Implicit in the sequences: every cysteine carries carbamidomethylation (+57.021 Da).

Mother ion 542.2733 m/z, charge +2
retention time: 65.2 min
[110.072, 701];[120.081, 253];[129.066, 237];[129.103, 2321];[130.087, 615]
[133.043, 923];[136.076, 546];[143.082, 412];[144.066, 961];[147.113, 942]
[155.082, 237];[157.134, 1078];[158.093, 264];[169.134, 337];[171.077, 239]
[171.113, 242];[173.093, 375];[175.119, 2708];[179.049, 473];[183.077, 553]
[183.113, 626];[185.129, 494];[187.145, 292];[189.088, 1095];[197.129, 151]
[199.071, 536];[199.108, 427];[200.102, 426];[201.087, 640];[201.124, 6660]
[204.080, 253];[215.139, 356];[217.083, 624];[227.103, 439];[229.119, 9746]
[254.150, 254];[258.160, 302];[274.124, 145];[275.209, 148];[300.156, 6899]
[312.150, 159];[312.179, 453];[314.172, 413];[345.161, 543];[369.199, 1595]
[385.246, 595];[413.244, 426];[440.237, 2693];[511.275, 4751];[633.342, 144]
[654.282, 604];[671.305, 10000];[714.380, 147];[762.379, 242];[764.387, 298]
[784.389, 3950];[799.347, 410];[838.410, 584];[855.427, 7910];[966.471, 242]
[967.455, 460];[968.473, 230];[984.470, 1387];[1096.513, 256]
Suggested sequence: VEALCAAGHR (99%)
PTMs: only the fixed ones
Calculated mass: 1082.5291 Da
Precursor error: +2.7 ppm
Share of listed intensity explained: 81%
Cleavages seen: 9 of 9
Measured neutral mass: 1082.532 Da
Annotation: 175.119 -> y1 +R; 312.179 -> y2 +H; 369.199 -> y3 +G; 440.237 -> y4 +A; 511.275 -> y5 +A; 671.305 -> y6 +C; 784.389 -> y7 +L; 855.427 -> y8 +A; 984.470 -> y9 +E; 229.119 -> b2 +VE; 300.156 -> b3 +A; 413.244 -> b4 +L; 158.093 -> y1-NH3; 654.282 -> y6-NH3; 201.124 -> a2; 385.246 -> a4; 129.066 -> internal AG; 143.082 -> internal AA; 157.134 -> internal AL-CO; 173.093 -> internal EA-CO; 183.077 -> internal EA-H2O; 185.129 -> internal AL; 200.102 -> internal AAG; 201.087 -> internal EA; 274.124 -> internal LC; 314.172 -> internal EAL; 345.161 -> internal ALC; 110.072 -> imm. H; 133.043 -> imm. C(cam)

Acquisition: This one is from Homo sapiens. Recorded for this sample: strain: HEK293T; material: cells; method: Q Exactive, data-dependent MS/MS. Note that fragmentation was by HCD.